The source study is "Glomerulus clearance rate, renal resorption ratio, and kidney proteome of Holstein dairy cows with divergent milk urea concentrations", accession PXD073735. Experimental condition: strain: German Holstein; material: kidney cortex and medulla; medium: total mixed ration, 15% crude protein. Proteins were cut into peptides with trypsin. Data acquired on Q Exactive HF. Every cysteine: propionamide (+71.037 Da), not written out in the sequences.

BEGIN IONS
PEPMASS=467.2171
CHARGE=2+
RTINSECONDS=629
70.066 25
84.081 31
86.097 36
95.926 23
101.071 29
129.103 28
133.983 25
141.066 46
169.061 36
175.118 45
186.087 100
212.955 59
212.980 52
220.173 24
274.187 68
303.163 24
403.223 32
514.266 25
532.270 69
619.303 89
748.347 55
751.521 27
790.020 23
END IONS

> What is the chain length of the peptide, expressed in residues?
9 residues long.

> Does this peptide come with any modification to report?
No.

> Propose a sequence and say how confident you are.
GAGETDEVR, probability 99%

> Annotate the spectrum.
a2 (101.071), y1 (175.118), b3 (186.087), y2 (274.187), y5 (619.303), y6 (748.347)

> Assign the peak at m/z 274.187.
What appears at m/z 274.187 is y2, namely the last 2 residues (VR), charge 1+.

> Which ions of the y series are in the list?
y1, y2, y5 and y6.

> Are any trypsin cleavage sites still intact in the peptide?
No site was missed.